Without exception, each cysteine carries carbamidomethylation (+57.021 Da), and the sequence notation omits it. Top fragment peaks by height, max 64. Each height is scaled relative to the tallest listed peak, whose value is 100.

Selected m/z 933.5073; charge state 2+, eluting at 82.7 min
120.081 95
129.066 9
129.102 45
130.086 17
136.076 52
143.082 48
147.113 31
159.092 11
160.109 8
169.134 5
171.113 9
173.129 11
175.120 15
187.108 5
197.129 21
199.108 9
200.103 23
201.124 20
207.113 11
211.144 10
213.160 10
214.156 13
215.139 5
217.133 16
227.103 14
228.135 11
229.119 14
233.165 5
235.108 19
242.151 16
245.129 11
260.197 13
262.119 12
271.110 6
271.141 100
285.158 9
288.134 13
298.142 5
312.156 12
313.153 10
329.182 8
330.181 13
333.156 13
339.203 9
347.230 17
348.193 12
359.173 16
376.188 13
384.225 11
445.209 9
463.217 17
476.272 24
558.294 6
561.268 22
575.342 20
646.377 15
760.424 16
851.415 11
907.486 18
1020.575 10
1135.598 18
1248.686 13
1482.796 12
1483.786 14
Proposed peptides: {"AAQISFLDIFNAVESIK": "99%"}
Modified residues: none
Error: +3.5 ppm
Matched intensity: 68%
Backbone bonds with an ion: 14 of 16
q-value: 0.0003
Protein: Rrf2 family protein (TDE_0801, Q73PJ8)
Labelled peaks:
* 120.081 = imm F
* 129.102 = y1-H2O
* 130.086 = y1-NH3
* 143.082 = b2
* 147.113 = y1
* 171.113 = internal-AV
* 173.129 = internal-IS-CO
* 200.103 = internal-AQ
* 201.124 = internal-IS
* 207.113 = internal-SF-CO
* 214.156 = internal-QI-CO
* 229.119 = internal-LD
* 235.108 = internal-SF
* 242.151 = internal-QI
* 260.197 = y2
* 262.119 = internal-FN
* 271.141 = b3
* 285.158 = internal-NAV
* 329.182 = internal-QIS
* 330.181 = internal-ISF-H2O
* 333.156 = internal-FNA
* 347.230 = y3
* 348.193 = internal-ISF
* 376.188 = internal-FLD
* 384.225 = b4
* 463.217 = internal-SFLD
* 476.272 = y4
* 575.342 = y5
* 646.377 = y6
* 760.424 = y7
* 907.486 = y8
* 1020.575 = y9
* 1135.598 = y10
* 1248.686 = y11
* 1482.796 = y13

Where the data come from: Sample from Treponema denticola ATCC 35405. Label-free proteomics of Treponema denticola outer membrane vesicles and cellular fractions to localise outer membrane proteins and lipoproteins. Whole cell samples are compared with other fractions across replicates. The digesting enzyme was trypsin. Instrument and fragmentation method: Q Exactive, HCD.